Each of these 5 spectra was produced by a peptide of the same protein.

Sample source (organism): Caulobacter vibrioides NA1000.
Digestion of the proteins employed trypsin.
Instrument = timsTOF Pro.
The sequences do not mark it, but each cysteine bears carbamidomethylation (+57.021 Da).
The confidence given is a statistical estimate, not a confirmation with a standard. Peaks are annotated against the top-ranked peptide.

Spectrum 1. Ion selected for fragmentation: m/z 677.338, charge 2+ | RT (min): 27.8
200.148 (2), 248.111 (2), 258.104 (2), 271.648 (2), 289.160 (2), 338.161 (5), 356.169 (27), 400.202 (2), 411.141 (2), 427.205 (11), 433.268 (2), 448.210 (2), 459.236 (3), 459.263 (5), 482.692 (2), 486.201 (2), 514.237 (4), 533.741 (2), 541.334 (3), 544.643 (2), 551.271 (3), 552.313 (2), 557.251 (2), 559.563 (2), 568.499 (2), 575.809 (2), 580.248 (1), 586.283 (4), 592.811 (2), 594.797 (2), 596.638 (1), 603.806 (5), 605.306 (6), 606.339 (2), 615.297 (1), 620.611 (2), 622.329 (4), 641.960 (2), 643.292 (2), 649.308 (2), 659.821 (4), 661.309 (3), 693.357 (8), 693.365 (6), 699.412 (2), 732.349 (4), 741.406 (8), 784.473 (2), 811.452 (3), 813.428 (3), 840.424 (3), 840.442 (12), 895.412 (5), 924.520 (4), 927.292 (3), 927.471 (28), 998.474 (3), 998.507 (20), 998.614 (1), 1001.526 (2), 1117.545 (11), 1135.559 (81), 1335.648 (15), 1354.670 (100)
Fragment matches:
| m/z | ion |
|---|---|
| 289.160 | y2 |
| 459.263 | y4 |
| 622.329 | y5 |
| 693.365 | y6 |
| 840.442 | y7 |
| 927.471 | y8 |
| 998.507 | y9 |
| 1135.559 | y10 |
| 603.806 | y11²⁺ |
| 356.169 | b3 |
| 427.205 | b4 |
| 514.237 | b5 |
| 661.309 | b6 |
| 732.349 | b7 |
| 895.412 | b8 |
| 448.210 | b8²⁺ |
| 605.306 | y5-NH3 |
| 1117.545 | y10-H2O |
| 594.797 | y11-H2O²⁺ |
| 338.161 | b3-H2O |
| 643.292 | b6-H2O |
Best candidate: FAHASFAYGLNR
Probability correct: 0.99

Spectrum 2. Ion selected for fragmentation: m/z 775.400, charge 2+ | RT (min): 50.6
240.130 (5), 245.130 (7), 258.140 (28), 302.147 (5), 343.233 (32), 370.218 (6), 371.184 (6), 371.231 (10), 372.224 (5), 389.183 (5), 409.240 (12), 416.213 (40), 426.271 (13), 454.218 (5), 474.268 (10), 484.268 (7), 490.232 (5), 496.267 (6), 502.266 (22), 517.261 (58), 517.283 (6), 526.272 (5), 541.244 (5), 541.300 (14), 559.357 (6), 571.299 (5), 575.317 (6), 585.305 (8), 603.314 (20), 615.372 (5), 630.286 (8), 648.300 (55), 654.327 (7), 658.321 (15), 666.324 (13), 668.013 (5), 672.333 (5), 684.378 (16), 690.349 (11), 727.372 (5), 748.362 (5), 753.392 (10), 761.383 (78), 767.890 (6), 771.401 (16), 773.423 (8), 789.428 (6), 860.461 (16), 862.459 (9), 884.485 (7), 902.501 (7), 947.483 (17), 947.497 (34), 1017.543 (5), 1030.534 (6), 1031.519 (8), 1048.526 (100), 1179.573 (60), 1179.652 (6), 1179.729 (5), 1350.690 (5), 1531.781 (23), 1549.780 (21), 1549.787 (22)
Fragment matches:
| m/z | ion |
|---|---|
| 416.213 | y4 |
| 517.261 | y5 |
| 648.300 | y6 |
| 761.383 | y7 |
| 860.461 | y8 |
| 947.483 | y9 |
| 1048.526 | y10 |
| 1179.573 | y11 |
| 258.140 | b3 |
| 371.231 | b4 |
| 502.266 | b5 |
| 603.314 | b6 |
| 690.349 | b7 |
| 789.428 | b8 |
| 902.501 | b9 |
| 630.286 | y6-H2O |
| 1030.534 | y10-H2O |
| 1031.519 | y10-NH3 |
| 240.130 | b3-H2O |
| 585.305 | b6-H2O |
| 672.333 | b7-H2O |
| 771.401 | b8-H2O |
| 884.485 | b9-H2O |
| 343.233 | a4 |
| 575.317 | a6 |
| 1549.787 | prec |
| 245.130 | int. LM |
Best candidate: SLGLMTSVLMTPDGK
Probability correct: 0.99

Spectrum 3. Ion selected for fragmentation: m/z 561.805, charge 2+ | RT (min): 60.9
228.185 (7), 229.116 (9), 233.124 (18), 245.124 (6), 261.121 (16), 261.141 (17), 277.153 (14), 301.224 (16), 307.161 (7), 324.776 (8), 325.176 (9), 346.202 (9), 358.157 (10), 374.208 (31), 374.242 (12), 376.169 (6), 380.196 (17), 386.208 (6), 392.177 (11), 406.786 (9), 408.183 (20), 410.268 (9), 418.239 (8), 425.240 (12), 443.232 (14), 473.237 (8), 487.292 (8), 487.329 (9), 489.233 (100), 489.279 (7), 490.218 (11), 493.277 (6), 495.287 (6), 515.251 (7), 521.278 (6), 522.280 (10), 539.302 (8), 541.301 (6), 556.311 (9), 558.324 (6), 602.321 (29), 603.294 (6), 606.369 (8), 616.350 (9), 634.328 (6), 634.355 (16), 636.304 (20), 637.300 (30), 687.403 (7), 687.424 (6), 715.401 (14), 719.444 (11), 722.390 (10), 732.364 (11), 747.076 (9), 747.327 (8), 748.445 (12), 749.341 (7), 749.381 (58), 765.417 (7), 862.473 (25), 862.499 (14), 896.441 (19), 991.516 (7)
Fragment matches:
| m/z | ion |
|---|---|
| 261.141 | y2 |
| 376.169 | y3 |
| 749.381 | y6 |
| 896.441 | y7 |
| 374.242 | b3 |
| 634.355 | b5 |
| 862.473 | b7 |
| 358.157 | y3-H2O |
| 991.516 | y8-H2O |
| 616.350 | b5-H2O |
| 374.208 | int. PYL |
| 392.177 | int. YLD |
| 489.233 | int. PYLD |
Best candidate: LIFPYLDLE
Probability correct: 0.98

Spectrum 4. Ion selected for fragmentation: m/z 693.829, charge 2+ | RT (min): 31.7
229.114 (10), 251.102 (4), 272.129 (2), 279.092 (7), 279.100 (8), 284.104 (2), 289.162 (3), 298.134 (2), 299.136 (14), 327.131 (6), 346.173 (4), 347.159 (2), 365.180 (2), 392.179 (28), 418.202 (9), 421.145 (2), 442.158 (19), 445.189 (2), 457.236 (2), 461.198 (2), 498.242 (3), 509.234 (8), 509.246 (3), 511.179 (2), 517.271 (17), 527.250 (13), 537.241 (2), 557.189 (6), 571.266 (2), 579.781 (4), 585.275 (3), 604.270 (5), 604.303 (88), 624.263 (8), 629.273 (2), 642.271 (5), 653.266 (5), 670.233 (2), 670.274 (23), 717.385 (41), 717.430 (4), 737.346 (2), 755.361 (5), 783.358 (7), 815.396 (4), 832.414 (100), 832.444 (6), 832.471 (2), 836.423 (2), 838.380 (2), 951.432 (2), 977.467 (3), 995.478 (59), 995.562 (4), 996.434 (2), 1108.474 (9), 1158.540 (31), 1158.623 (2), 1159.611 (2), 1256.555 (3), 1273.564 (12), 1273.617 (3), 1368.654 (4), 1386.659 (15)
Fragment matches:
| m/z | ion |
|---|---|
| 289.162 | y2 |
| 418.202 | y3 |
| 517.271 | y4 |
| 604.303 | y5 |
| 717.385 | y6 |
| 832.414 | y7 |
| 995.478 | y8 |
| 498.242 | y8²⁺ |
| 1158.540 | y9 |
| 579.781 | y9²⁺ |
| 1273.564 | y10 |
| 229.114 | b2 |
| 392.179 | b3 |
| 670.274 | b5 |
| 783.358 | b6 |
| 815.396 | y7-NH3 |
| 977.467 | y8-H2O |
| 571.266 | y9-NH3²⁺ |
| 1256.555 | y10-NH3 |
| 537.241 | b4-H2O |
| 951.432 | b8-H2O |
| 642.271 | a5 |
| 755.361 | a6 |
| 1386.659 | prec |
| 299.136 | int. YY-CO |
| 327.131 | int. YY |
| 442.158 | int. DYY |
| 557.189 | int. DYYD |
Best candidate: LDYYDLSVENR
Probability correct: 0.99

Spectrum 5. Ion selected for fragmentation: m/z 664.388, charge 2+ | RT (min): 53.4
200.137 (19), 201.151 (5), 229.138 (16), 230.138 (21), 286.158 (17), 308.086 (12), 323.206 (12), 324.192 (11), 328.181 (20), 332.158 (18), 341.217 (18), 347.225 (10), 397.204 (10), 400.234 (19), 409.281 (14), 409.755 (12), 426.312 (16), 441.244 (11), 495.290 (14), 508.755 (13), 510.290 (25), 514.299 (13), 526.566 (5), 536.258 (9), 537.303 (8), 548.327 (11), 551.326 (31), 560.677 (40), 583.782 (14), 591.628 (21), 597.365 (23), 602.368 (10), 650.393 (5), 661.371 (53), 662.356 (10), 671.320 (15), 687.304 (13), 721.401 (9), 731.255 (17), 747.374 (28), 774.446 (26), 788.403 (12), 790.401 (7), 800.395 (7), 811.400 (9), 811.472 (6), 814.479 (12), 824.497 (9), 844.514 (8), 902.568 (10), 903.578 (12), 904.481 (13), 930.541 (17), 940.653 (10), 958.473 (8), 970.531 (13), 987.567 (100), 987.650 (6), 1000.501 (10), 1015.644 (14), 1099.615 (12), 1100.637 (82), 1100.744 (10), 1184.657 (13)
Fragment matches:
| m/z | ion |
|---|---|
| 514.299 | y4 |
| 661.371 | y5 |
| 774.446 | y6 |
| 930.541 | y8 |
| 987.567 | y9 |
| 1100.637 | y10 |
| 341.217 | b3 |
| 814.479 | b8 |
| 1099.615 | b10 |
| 970.531 | y9-NH3 |
| 323.206 | b3-H2O |
| 324.192 | b3-NH3 |
| 537.303 | b6-NH3 |
| 650.393 | b7-NH3 |
| 200.137 | a2 |
Best candidate: NILGGVIFREPI
Probability correct: 0.99

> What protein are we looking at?
Isocitrate dehydrogenase [NADP] (CCNA_02607, A0A0H3C9I5).

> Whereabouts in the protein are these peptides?
LIFPYLDLE (30-38), LDYYDLSVENR (39-49), NILGGVIFREPI (101-112), FAHASFAYGLNR (190-201), SLGLMTSVLMTPDGK (285-299).

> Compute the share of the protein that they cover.
15% (59 of 403 residues).